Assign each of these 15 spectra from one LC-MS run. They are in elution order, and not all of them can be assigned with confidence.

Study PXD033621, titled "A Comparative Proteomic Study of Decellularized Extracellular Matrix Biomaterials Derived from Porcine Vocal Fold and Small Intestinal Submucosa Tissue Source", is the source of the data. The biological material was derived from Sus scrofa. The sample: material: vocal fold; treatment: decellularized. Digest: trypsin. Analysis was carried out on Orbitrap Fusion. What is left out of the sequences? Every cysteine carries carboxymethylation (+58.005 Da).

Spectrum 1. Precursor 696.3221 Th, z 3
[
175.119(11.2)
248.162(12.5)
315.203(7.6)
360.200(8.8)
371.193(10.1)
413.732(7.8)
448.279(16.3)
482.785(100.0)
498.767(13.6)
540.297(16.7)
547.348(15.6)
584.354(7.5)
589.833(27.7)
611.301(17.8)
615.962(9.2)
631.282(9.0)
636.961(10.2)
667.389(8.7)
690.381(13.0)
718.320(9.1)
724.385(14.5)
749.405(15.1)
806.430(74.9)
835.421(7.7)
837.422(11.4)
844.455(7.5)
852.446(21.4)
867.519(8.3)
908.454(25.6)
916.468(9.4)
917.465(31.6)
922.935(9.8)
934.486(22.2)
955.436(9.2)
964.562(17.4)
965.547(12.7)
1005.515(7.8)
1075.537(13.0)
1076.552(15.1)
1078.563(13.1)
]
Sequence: GGSYTQAAGSDSAQGSDVSLTK
Certainty: probable
Elemental formula: C84H135N25O37
Explained peaks:
[
175.119(11.2) (?)
248.162(12.5) (y2)
315.203(7.6) (?)
360.200(8.8) (?)
371.193(10.1) (?)
413.732(7.8) (?)
448.279(16.3) (y4)
482.785(100.0) (?)
498.767(13.6) (?)
540.297(16.7) (?)
547.348(15.6) (y5)
584.354(7.5) (?)
589.833(27.7) (?)
611.301(17.8) (?)
615.962(9.2) (?)
631.282(9.0) (?)
636.961(10.2) (?)
667.389(8.7) (?)
690.381(13.0) (?)
718.320(9.1) (b8-H2O)
724.385(14.5) (?)
749.405(15.1) (y7)
806.430(74.9) (y8)
835.421(7.7) (?)
837.422(11.4) (?)
844.455(7.5) (?)
852.446(21.4) (?)
867.519(8.3) (?)
908.454(25.6) (?)
916.468(9.4) (?)
917.465(31.6) (y9-NH3)
922.935(9.8) (?)
934.486(22.2) (y9)
955.436(9.2) (?)
964.562(17.4) (?)
965.547(12.7) (?)
1005.515(7.8) (?)
1075.537(13.0) (y11-NH3)
1076.552(15.1) (?)
1078.563(13.1) (?)
]

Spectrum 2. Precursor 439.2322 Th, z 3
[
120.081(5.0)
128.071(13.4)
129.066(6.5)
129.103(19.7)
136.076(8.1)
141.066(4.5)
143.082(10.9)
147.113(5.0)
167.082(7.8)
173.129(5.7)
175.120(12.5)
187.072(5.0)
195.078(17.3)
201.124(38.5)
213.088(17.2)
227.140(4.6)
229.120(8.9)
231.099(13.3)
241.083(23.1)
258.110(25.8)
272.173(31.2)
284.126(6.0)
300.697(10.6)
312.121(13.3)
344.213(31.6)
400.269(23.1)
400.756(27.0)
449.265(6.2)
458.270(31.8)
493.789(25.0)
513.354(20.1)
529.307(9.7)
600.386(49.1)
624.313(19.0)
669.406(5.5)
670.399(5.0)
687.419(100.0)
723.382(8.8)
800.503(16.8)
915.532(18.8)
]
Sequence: EEAADLSSLKPR
Certainty: confident
Elemental formula: C55H94N16O21
Explained peaks:
[
120.081(5.0) (?)
128.071(13.4) (?)
129.066(6.5) (?)
129.103(19.7) (?)
136.076(8.1) (?)
141.066(4.5) (?)
143.082(10.9) (AA internal)
147.113(5.0) (?)
167.082(7.8) (?)
173.129(5.7) (LS-CO internal)
175.120(12.5) (y1)
187.072(5.0) (AD internal)
195.078(17.3) (?)
201.124(38.5) (LS internal)
213.088(17.2) (?)
227.140(4.6) (?)
229.120(8.9) (DL internal)
231.099(13.3) (a2)
241.083(23.1) (b2-H2O)
258.110(25.8) (AAD internal)
272.173(31.2) (y2)
284.126(6.0) (?)
300.697(10.6) (y5²⁺)
312.121(13.3) (b3-H2O)
344.213(31.6) (y6²⁺)
400.269(23.1) (y3)
400.756(27.0) (y7²⁺)
449.265(6.2) (y8-H2O²⁺)
458.270(31.8) (y8²⁺)
493.789(25.0) (y9²⁺)
513.354(20.1) (y4)
529.307(9.7) (y10²⁺)
600.386(49.1) (y5)
624.313(19.0) (?)
669.406(5.5) (y6-H2O)
670.399(5.0) (y6-NH3)
687.419(100.0) (y6)
723.382(8.8) (?)
800.503(16.8) (y7)
915.532(18.8) (y8)
]

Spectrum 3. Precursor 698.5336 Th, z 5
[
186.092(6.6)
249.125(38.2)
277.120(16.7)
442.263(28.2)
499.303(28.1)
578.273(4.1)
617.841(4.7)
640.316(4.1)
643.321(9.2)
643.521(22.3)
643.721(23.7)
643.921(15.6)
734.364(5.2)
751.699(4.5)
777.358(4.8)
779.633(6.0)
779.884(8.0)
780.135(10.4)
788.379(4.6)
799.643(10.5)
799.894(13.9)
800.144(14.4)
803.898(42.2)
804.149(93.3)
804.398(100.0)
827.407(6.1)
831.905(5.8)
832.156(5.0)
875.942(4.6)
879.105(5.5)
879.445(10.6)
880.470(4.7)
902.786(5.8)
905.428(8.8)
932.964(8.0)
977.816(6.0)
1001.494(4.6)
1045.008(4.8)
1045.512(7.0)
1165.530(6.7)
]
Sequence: FEPGQSHAGVVQYSHNQMQEHVDLRDPNIR
Certainty: probable
Elemental formula: C149H226N48O48S
Explained peaks:
[
186.092(6.6) (?)
249.125(38.2) (a2)
277.120(16.7) (b2)
442.263(28.2) (y7²⁺)
499.303(28.1) (y4)
578.273(4.1) (PGQSHA internal)
617.841(4.7) (y10²⁺)
640.316(4.1) (?)
643.321(9.2) (y28⁵⁺)
643.521(22.3) (y28⁵⁺ 13C)
643.721(23.7) (y28⁵⁺ 13C2)
643.921(15.6) (y28⁵⁺ 13C3)
734.364(5.2) (?)
751.699(4.5) (?)
777.358(4.8) (?)
779.633(6.0) (?)
779.884(8.0) (?)
780.135(10.4) (?)
788.379(4.6) (?)
799.643(10.5) (?)
799.894(13.9) (?)
800.144(14.4) (?)
803.898(42.2) (?)
804.149(93.3) (?)
804.398(100.0) (?)
827.407(6.1) (?)
831.905(5.8) (?)
832.156(5.0) (?)
875.942(4.6) (y14²⁺)
879.105(5.5) (y22³⁺)
879.445(10.6) (y22³⁺ 13C)
880.470(4.7) (?)
902.786(5.8) (y23³⁺)
905.428(8.8) (?)
932.964(8.0) (y15²⁺)
977.816(6.0) (?)
1001.494(4.6) (y16²⁺)
1045.008(4.8) (y17²⁺)
1045.512(7.0) (y17²⁺ 13C)
1165.530(6.7) (?)
]

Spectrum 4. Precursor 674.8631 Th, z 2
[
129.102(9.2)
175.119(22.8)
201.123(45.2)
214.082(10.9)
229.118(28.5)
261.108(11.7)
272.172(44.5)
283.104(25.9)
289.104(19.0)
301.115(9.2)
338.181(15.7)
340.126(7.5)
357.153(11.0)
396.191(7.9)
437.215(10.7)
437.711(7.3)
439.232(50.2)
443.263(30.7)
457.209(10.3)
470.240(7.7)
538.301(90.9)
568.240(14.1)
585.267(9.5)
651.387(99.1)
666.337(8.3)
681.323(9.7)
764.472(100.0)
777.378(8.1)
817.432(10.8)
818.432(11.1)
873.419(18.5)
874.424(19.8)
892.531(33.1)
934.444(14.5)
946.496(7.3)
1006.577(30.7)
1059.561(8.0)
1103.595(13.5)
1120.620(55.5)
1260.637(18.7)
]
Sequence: VENNQLIVTYR
Certainty: confident
Elemental formula: C59H97N17O19
Explained peaks:
[
129.102(9.2) (?)
175.119(22.8) (y1)
201.123(45.2) (a2)
214.082(10.9) (?)
229.118(28.5) (b2)
261.108(11.7) (?)
272.172(44.5) (?)
283.104(25.9) (?)
289.104(19.0) (?)
301.115(9.2) (?)
338.181(15.7) (y2)
340.126(7.5) (?)
357.153(11.0) (NNQ internal)
396.191(7.9) (?)
437.215(10.7) (?)
437.711(7.3) (?)
439.232(50.2) (y3)
443.263(30.7) (?)
457.209(10.3) (b4)
470.240(7.7) (NNQL internal)
538.301(90.9) (y4)
568.240(14.1) (b5-NH3)
585.267(9.5) (b5)
651.387(99.1) (y5)
666.337(8.3) (?)
681.323(9.7) (b6-NH3)
764.472(100.0) (y6)
777.378(8.1) (?)
817.432(10.8) (?)
818.432(11.1) (?)
873.419(18.5) (?)
874.424(19.8) (?)
892.531(33.1) (y7)
934.444(14.5) (?)
946.496(7.3) (?)
1006.577(30.7) (y8)
1059.561(8.0) (?)
1103.595(13.5) (y9-NH3)
1120.620(55.5) (y9)
1260.637(18.7) (?)
]

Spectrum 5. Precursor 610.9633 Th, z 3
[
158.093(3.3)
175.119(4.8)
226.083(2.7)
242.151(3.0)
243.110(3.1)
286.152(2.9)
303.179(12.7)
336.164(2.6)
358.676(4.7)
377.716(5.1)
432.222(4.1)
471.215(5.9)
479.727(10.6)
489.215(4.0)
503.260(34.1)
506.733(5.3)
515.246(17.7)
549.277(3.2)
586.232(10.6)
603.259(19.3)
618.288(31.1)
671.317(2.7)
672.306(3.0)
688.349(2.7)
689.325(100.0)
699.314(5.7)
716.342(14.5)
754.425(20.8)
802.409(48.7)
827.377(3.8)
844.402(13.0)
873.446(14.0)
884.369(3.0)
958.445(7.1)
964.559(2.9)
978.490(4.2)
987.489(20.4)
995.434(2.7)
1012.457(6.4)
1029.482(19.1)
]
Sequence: KQCANLQNAIADAEQR
Certainty: confident
Elemental formula: C73H123N25O28S
Explained peaks:
[
158.093(3.3) (y1-NH3)
175.119(4.8) (y1)
226.083(2.7) (?)
242.151(3.0) (LQ internal)
243.110(3.1) (QN internal)
286.152(2.9) (y2-NH3)
303.179(12.7) (y2)
336.164(2.6) (y6-H2O²⁺)
358.676(4.7) (b6²⁺)
377.716(5.1) (?)
432.222(4.1) (y3)
471.215(5.9) (b8-NH3²⁺)
479.727(10.6) (b8²⁺)
489.215(4.0) (b4)
503.260(34.1) (y4)
506.733(5.3) (b9-NH3²⁺)
515.246(17.7) (b9²⁺)
549.277(3.2) (y10-H2O²⁺)
586.232(10.6) (b5-NH3)
603.259(19.3) (b5)
618.288(31.1) (y5)
671.317(2.7) (y6-H2O)
672.306(3.0) (?)
688.349(2.7) (a6)
689.325(100.0) (y6)
699.314(5.7) (b6-NH3)
716.342(14.5) (b6)
754.425(20.8) (?)
802.409(48.7) (y7)
827.377(3.8) (b7-NH3)
844.402(13.0) (b7)
873.446(14.0) (y8)
884.369(3.0) (?)
958.445(7.1) (b8)
964.559(2.9) (?)
978.490(4.2) (?)
987.489(20.4) (y9)
995.434(2.7) (?)
1012.457(6.4) (b9-NH3)
1029.482(19.1) (b9)
]

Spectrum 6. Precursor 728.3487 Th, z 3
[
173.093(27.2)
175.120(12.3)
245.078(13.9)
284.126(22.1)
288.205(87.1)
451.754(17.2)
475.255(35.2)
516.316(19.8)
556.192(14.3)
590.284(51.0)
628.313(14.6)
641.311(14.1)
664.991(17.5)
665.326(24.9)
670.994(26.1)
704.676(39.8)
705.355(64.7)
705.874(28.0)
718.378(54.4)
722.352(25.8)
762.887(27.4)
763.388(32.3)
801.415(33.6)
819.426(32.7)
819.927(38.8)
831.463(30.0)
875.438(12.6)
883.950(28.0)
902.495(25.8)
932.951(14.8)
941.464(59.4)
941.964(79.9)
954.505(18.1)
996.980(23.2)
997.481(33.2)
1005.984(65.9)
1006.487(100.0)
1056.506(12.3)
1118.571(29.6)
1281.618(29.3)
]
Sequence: ATEDELDKYSEALKDAQEK
Certainty: confident
Elemental formula: C92H147N23O38
Explained peaks:
[
173.093(27.2) (b2)
175.120(12.3) (?)
245.078(13.9) (ED internal)
284.126(22.1) (b3-H2O)
288.205(87.1) (?)
451.754(17.2) (y8²⁺)
475.255(35.2) (y4)
516.316(19.8) (?)
556.192(14.3) (?)
590.284(51.0) (y5)
628.313(14.6) (?)
641.311(14.1) (?)
664.991(17.5) (?)
665.326(24.9) (?)
670.994(26.1) (y17³⁺)
704.676(39.8) (y18³⁺)
705.355(64.7) (?)
705.874(28.0) (?)
718.378(54.4) (y6)
722.352(25.8) (parent-H2O³⁺)
762.887(27.4) (y13²⁺)
763.388(32.3) (y13²⁺ 13C)
801.415(33.6) (?)
819.426(32.7) (y14²⁺)
819.927(38.8) (y14²⁺ 13C)
831.463(30.0) (y7)
875.438(12.6) (y15-NH3²⁺)
883.950(28.0) (y15²⁺)
902.495(25.8) (y8)
932.951(14.8) (y16-NH3²⁺)
941.464(59.4) (y16²⁺)
941.964(79.9) (y16²⁺ 13C)
954.505(18.1) (?)
996.980(23.2) (y17-H2O²⁺)
997.481(33.2) (y17-NH3²⁺)
1005.984(65.9) (y17²⁺)
1006.487(100.0) (y17²⁺ 13C)
1056.506(12.3) (y18²⁺)
1118.571(29.6) (y10)
1281.618(29.3) (?)
]

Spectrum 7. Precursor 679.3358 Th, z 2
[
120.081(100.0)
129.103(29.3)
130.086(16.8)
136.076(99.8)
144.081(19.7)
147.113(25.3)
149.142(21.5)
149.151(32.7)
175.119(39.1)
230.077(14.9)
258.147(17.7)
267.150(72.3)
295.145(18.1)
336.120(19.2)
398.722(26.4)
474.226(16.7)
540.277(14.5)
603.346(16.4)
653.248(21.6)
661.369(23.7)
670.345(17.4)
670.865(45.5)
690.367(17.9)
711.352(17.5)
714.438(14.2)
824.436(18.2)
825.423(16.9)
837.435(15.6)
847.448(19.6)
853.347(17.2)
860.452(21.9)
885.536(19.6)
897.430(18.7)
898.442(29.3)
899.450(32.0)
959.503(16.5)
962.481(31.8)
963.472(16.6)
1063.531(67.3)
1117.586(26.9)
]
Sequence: FFTDDTQAALTK
Certainty: probable
Elemental formula: C61H92N14O21
Explained peaks:
[
120.081(100.0) (imm(F))
129.103(29.3) (y1-H2O)
130.086(16.8) (y1-NH3)
136.076(99.8) (?)
144.081(19.7) (?)
147.113(25.3) (y1)
149.142(21.5) (?)
149.151(32.7) (?)
175.119(39.1) (?)
230.077(14.9) (?)
258.147(17.7) (?)
267.150(72.3) (a2)
295.145(18.1) (b2)
336.120(19.2) (?)
398.722(26.4) (?)
474.226(16.7) (?)
540.277(14.5) (?)
603.346(16.4) (?)
653.248(21.6) (?)
661.369(23.7) (?)
670.345(17.4) (?)
670.865(45.5) (?)
690.367(17.9) (?)
711.352(17.5) (?)
714.438(14.2) (?)
824.436(18.2) (?)
825.423(16.9) (?)
837.435(15.6) (?)
847.448(19.6) (y8)
853.347(17.2) (?)
860.452(21.9) (?)
885.536(19.6) (?)
897.430(18.7) (?)
898.442(29.3) (?)
899.450(32.0) (?)
959.503(16.5) (?)
962.481(31.8) (y9)
963.472(16.6) (?)
1063.531(67.3) (y10)
1117.586(26.9) (?)
]

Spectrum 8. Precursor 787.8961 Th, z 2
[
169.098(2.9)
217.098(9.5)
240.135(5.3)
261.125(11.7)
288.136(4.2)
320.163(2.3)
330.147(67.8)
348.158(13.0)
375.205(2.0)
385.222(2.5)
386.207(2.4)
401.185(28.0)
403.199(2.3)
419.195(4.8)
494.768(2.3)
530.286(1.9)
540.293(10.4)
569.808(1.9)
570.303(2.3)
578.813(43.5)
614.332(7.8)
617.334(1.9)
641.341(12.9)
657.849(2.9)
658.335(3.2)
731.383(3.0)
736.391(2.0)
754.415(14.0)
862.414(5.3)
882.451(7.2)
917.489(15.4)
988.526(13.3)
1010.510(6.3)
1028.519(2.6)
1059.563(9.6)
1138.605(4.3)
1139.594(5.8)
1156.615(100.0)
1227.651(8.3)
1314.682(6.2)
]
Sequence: [Acetyl]-AFSAPAAYLTHQQK
Certainty: probable
Elemental formula: C72H107N19O21
Explained peaks:
[
169.098(2.9) (AP internal)
217.098(9.5) (?)
240.135(5.3) (APA internal)
261.125(11.7) (b2)
288.136(4.2) (?)
320.163(2.3) (a3)
330.147(67.8) (b3-H2O)
348.158(13.0) (b3)
375.205(2.0) (?)
385.222(2.5) (y3-H2O)
386.207(2.4) (y3-NH3)
401.185(28.0) (b4-H2O)
403.199(2.3) (FSAP internal)
419.195(4.8) (b4)
494.768(2.3) (y8²⁺)
530.286(1.9) (y9²⁺)
540.293(10.4) (y4)
569.808(1.9) (y10-H2O²⁺)
570.303(2.3) (y10-NH3²⁺)
578.813(43.5) (y10²⁺)
614.332(7.8) (y11²⁺)
617.334(1.9) (PAAYLT internal)
641.341(12.9) (y5)
657.849(2.9) (y12²⁺)
658.335(3.2) (?)
731.383(3.0) (y13²⁺)
736.391(2.0) (?)
754.415(14.0) (?)
862.414(5.3) (?)
882.451(7.2) (?)
917.489(15.4) (y7)
988.526(13.3) (y8)
1010.510(6.3) (?)
1028.519(2.6) (?)
1059.563(9.6) (y9)
1138.605(4.3) (y10-H2O)
1139.594(5.8) (y10-NH3)
1156.615(100.0) (y10)
1227.651(8.3) (y11)
1314.682(6.2) (y12)
]

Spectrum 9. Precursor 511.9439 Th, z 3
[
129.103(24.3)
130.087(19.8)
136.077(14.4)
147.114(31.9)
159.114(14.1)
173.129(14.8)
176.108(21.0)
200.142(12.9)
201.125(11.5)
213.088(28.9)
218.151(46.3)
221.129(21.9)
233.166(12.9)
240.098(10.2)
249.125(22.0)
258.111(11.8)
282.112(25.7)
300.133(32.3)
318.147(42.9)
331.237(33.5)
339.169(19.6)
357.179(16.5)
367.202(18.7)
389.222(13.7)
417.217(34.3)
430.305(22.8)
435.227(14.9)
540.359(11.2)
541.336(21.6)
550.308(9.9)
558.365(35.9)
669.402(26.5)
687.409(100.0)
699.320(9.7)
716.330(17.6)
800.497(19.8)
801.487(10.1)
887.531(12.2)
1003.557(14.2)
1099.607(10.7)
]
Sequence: FTSVPDSLEQVLAK
Certainty: confident
Elemental formula: C69H112N16O23
Explained peaks:
[
129.103(24.3) (y1-H2O)
130.087(19.8) (y1-NH3)
136.077(14.4) (?)
147.114(31.9) (y1)
159.114(14.1) (?)
173.129(14.8) (?)
176.108(21.0) (?)
200.142(12.9) (y2-H2O)
201.125(11.5) (y2-NH3)
213.088(28.9) (PD internal)
218.151(46.3) (y2)
221.129(21.9) (a2)
233.166(12.9) (?)
240.098(10.2) (EQ-H2O internal)
249.125(22.0) (b2)
258.111(11.8) (EQ internal)
282.112(25.7) (?)
300.133(32.3) (?)
318.147(42.9) (b3-H2O)
331.237(33.5) (y3)
339.169(19.6) (EQV-H2O internal)
357.179(16.5) (EQV internal)
367.202(18.7) (?)
389.222(13.7) (?)
417.217(34.3) (b4-H2O)
430.305(22.8) (y4)
435.227(14.9) (b4)
540.359(11.2) (?)
541.336(21.6) (y5-NH3)
550.308(9.9) (y10²⁺)
558.365(35.9) (y5)
669.402(26.5) (y6-H2O)
687.409(100.0) (y6)
699.320(9.7) (?)
716.330(17.6) (b7-H2O)
800.497(19.8) (y7)
801.487(10.1) (?)
887.531(12.2) (y8)
1003.557(14.2) (?)
1099.607(10.7) (y10)
]

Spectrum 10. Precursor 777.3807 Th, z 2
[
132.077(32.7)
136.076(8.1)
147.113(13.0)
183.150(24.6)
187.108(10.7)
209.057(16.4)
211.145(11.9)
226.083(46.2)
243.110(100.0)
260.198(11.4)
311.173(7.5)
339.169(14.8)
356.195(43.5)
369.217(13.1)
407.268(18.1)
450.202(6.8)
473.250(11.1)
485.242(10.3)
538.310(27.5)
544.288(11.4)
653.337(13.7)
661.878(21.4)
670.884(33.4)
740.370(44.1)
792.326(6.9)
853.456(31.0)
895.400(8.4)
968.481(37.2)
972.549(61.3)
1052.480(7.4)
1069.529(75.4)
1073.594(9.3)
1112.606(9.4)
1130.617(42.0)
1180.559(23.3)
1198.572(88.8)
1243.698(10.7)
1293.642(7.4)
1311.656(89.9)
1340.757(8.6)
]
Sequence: NQLETDISDMFLK
Certainty: confident
Elemental formula: C67H108N16O24S
Explained peaks:
[
132.077(32.7) (?)
136.076(8.1) (?)
147.113(13.0) (y1)
183.150(24.6) (?)
187.108(10.7) (?)
209.057(16.4) (?)
211.145(11.9) (?)
226.083(46.2) (b2-NH3)
243.110(100.0) (b2)
260.198(11.4) (y2)
311.173(7.5) (?)
339.169(14.8) (b3-NH3)
356.195(43.5) (b3)
369.217(13.1) (?)
407.268(18.1) (y3)
450.202(6.8) (?)
473.250(11.1) (?)
485.242(10.3) (b4)
538.310(27.5) (y4)
544.288(11.4) (?)
653.337(13.7) (y5)
661.878(21.4) (?)
670.884(33.4) (?)
740.370(44.1) (y6)
792.326(6.9) (?)
853.456(31.0) (y7)
895.400(8.4) (?)
968.481(37.2) (y8)
972.549(61.3) (?)
1052.480(7.4) (?)
1069.529(75.4) (y9)
1073.594(9.3) (?)
1112.606(9.4) (?)
1130.617(42.0) (?)
1180.559(23.3) (y10-H2O)
1198.572(88.8) (y10)
1243.698(10.7) (?)
1293.642(7.4) (y11-H2O)
1311.656(89.9) (y11)
1340.757(8.6) (?)
]

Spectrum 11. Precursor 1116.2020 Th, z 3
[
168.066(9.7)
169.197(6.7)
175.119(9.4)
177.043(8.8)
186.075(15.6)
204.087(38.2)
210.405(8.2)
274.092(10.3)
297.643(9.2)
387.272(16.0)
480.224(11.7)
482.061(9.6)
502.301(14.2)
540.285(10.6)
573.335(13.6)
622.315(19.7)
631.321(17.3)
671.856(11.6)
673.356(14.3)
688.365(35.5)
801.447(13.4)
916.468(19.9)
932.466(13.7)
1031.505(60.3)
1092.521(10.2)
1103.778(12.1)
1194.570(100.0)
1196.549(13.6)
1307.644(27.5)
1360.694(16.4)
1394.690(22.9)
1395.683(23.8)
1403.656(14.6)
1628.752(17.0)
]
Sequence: TEEKPIFSLDTVASAESM[Oxidation]SIYDDIDADVLR
Certainty: confident
Elemental formula: C144H228N34O55S
Explained peaks:
[
168.066(9.7) (?)
169.197(6.7) (?)
175.119(9.4) (y1)
177.043(8.8) (?)
186.075(15.6) (?)
204.087(38.2) (?)
210.405(8.2) (?)
274.092(10.3) (?)
297.643(9.2) (?)
387.272(16.0) (y3)
480.224(11.7) (?)
482.061(9.6) (?)
502.301(14.2) (y4)
540.285(10.6) (?)
573.335(13.6) (y5)
622.315(19.7) (b11-H2O²⁺)
631.321(17.3) (b11²⁺)
671.856(11.6) (b12-H2O²⁺)
673.356(14.3) (PIFSLD internal)
688.365(35.5) (y6)
801.447(13.4) (y7)
916.468(19.9) (y8)
932.466(13.7) (b8)
1031.505(60.3) (y9)
1092.521(10.2) (?)
1103.778(12.1) (?)
1194.570(100.0) (y10)
1196.549(13.6) (?)
1307.644(27.5) (y11)
1360.694(16.4) (b12)
1394.690(22.9) (y12)
1395.683(23.8) (y12 13C)
1403.656(14.6) (?)
1628.752(17.0) (y14)
]

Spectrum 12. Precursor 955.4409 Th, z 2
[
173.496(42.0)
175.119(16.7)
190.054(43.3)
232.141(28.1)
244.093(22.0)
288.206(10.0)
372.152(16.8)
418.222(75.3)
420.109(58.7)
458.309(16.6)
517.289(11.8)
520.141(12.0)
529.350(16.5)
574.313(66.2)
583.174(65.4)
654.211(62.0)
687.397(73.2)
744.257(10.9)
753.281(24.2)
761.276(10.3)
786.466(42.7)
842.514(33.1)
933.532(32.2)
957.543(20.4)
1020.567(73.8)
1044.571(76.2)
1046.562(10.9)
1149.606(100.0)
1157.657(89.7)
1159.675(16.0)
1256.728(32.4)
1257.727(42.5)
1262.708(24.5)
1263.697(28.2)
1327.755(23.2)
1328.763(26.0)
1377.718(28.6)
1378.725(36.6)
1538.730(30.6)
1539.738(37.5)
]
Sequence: GANECDIESFVLGVWGR
Certainty: confident
Elemental formula: C83H124N22O28S
Explained peaks:
[
173.496(42.0) (?)
175.119(16.7) (y1)
190.054(43.3) (?)
232.141(28.1) (y2)
244.093(22.0) (NE internal)
288.206(10.0) (?)
372.152(16.8) (b4)
418.222(75.3) (y3)
420.109(58.7) (?)
458.309(16.6) (?)
517.289(11.8) (y4)
520.141(12.0) (?)
529.350(16.5) (?)
574.313(66.2) (y5)
583.174(65.4) (?)
654.211(62.0) (?)
687.397(73.2) (y6)
744.257(10.9) (b7-NH3)
753.281(24.2) (?)
761.276(10.3) (b7)
786.466(42.7) (y7)
842.514(33.1) (?)
933.532(32.2) (y8)
957.543(20.4) (?)
1020.567(73.8) (y9)
1044.571(76.2) (?)
1046.562(10.9) (?)
1149.606(100.0) (y10)
1157.657(89.7) (?)
1159.675(16.0) (?)
1256.728(32.4) (?)
1257.727(42.5) (?)
1262.708(24.5) (y11)
1263.697(28.2) (?)
1327.755(23.2) (?)
1328.763(26.0) (?)
1377.718(28.6) (y12)
1378.725(36.6) (y12 13C)
1538.730(30.6) (y13)
1539.738(37.5) (y13 13C)
]

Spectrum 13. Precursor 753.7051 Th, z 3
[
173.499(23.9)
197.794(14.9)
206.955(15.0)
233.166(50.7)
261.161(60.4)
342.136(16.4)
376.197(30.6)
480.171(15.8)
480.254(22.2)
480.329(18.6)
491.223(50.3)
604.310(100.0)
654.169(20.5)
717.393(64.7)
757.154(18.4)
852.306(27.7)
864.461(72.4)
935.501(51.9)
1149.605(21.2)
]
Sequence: IFLPEDTYMDVAFLLDNSR
Certainty: probable
Elemental formula: C103H155N23O32S
Explained peaks:
[
173.499(23.9) (?)
197.794(14.9) (?)
206.955(15.0) (?)
233.166(50.7) (a2)
261.161(60.4) (b2)
342.136(16.4) (?)
376.197(30.6) (y3)
480.171(15.8) (?)
480.254(22.2) (?)
480.329(18.6) (?)
491.223(50.3) (y4)
604.310(100.0) (y5)
654.169(20.5) (?)
717.393(64.7) (y6)
757.154(18.4) (?)
852.306(27.7) (?)
864.461(72.4) (y7)
935.501(51.9) (y8)
1149.605(21.2) (y10)
]

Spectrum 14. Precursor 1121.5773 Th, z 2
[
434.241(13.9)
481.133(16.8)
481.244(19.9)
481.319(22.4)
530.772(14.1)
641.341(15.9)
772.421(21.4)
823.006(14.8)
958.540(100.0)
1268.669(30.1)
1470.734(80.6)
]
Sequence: ATLVCLISDFYPGAVTVTWK
Certainty: possible
Explained peaks:
[
434.241(13.9) (y3)
481.133(16.8) (?)
481.244(19.9) (?)
481.319(22.4) (?)
530.772(14.1) (?)
641.341(15.9) (b6-H2O)
772.421(21.4) (b7)
823.006(14.8) (?)
958.540(100.0) (y9)
1268.669(30.1) (y11)
1470.734(80.6) (y13)
]

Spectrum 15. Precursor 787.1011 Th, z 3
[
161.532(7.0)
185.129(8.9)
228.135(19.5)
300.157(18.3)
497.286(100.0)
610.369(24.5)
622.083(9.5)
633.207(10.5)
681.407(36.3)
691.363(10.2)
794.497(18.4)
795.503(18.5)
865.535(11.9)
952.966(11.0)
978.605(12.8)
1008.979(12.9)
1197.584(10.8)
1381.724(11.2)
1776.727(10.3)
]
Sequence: ALDLGTFTGYSALALALALPPAGR
Certainty: probable
Elemental formula: C109H175N27O31
Protein match: Catechol O-methyltransferase domain-containing protein 1 (COMTD1, A0A287A5M5)
Location: 106-129
Explained peaks:
[
161.532(7.0) (?)
185.129(8.9) (b2)
228.135(19.5) (?)
300.157(18.3) (b3)
497.286(100.0) (y5)
610.369(24.5) (y6)
622.083(9.5) (?)
633.207(10.5) (?)
681.407(36.3) (y7)
691.363(10.2) (?)
794.497(18.4) (y8)
795.503(18.5) (y8 13C)
865.535(11.9) (y9)
952.966(11.0) (?)
978.605(12.8) (y10)
1008.979(12.9) (?)
1197.584(10.8) (b12)
1381.724(11.2) (?)
1776.727(10.3) (?)
]